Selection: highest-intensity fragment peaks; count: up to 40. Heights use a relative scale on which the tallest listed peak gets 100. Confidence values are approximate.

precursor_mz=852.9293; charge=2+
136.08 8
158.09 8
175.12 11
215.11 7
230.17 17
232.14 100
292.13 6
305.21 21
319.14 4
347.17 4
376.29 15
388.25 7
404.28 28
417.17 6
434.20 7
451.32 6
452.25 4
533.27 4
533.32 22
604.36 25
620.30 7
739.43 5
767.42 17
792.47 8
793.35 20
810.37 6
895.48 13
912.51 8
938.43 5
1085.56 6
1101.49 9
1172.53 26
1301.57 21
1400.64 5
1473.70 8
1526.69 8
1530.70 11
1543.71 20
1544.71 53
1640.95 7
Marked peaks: y1 +R 175.12; y2 +G 232.14; y3 +D 347.17; y4 +S 434.20; y5 +V 533.27; y6 +S 620.30; y7 +W(kyn) 810.37; y8 +Q 938.43; y9 +Y 1101.49; y10 +A 1172.53; y11 +E 1301.57; b1 +(tmtpro)-V 404.28; b2 +E 533.32; b3 +A 604.36; b4 +Y 767.42; b5 +Q 895.48; b6 +W(kyn) 1085.56; y1-NH3 158.09; y2-NH3 215.11; y4-NH3 417.17; y7-NH3 793.35; a1 376.29; a4 739.43; int(YQ) 292.13; int(QW(kyn)) 319.14; Imm-Y 136.08; intact tag 305.21
First choice: (tmtpro)-VEAYQW(kyn)SVSDGR
P(correct): 90%
Modifications: a TMTpro tag on the N-terminus and oxidation to kynurenine on W6
Molecular formula: C68[13C]7H114N18[15N]2O25
Theoretical neutral mass: 1703.8440 Da
Mass error: +0.1 ppm
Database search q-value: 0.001
Species: Mus musculus
Stretches of unproven order: none

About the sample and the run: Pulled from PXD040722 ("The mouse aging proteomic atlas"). The origin of the sample is Mus musculus. Sample conditions: strain: C57BL/6J; genotype: wild type; mixed in run: ages 6, 15, 24 and 30 months. Proteins were proteolysed with trypsin. Instrument: Orbitrap Fusion Lumos.